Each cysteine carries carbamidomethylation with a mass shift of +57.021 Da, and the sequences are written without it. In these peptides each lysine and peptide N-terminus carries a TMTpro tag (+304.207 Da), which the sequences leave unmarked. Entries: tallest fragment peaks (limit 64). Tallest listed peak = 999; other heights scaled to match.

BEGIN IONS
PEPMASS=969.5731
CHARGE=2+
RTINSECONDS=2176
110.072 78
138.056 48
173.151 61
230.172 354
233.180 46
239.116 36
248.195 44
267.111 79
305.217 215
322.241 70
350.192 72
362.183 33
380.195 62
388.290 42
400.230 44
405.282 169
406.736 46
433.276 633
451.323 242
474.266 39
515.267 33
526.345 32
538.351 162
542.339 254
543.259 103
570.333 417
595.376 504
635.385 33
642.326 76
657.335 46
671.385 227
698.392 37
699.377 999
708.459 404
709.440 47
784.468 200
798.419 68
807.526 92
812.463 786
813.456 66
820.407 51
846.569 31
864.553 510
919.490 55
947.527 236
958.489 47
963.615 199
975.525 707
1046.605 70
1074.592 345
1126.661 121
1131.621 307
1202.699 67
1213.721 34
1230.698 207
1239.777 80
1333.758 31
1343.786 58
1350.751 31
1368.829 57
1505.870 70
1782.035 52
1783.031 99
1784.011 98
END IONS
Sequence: QHELYVGVLGSK
Posterior probability: 0.99
PTMs: only the fixed ones | Molecular formula: C76[13C]14H146N18[15N]4O24 | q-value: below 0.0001 | Species: Mus musculus | Observed mass: 1937.132 Da | Stretches of unproven order: none
Ions assigned: immonium H at 110.072, internal-HE-CO at 239.116, internal-HE at 267.111, intact tag at 305.217, internal-HEL-H2O at 362.183, internal-HEL at 380.195, a1 at 405.282, b1 at 433.276, y1 at 451.323, y2 at 538.351, a2 at 542.339, internal-HELY at 543.259, b2 at 570.333, y3 at 595.376, a3 at 671.385, b3 at 699.377, y4 at 708.459, a4 at 784.468, y5 at 807.526, b4 at 812.463, y6 at 864.553, a5 at 947.527, b5-NH3 at 958.489, y7 at 963.615, b5 at 975.525, a6 at 1046.605, b6 at 1074.592, y8 at 1126.661, b7 at 1131.621, b8 at 1230.698, y9 at 1239.777, b9 at 1343.786, y10 at 1368.829, y11 at 1505.870

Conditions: The sample was prepared from Mus musculus. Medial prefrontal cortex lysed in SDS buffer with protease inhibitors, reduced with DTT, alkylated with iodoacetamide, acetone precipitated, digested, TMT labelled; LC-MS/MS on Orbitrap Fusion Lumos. Sample details: material: medial prefrontal cortex. Protein cleavage by trypsin. Data were collected on Orbitrap Fusion Lumos.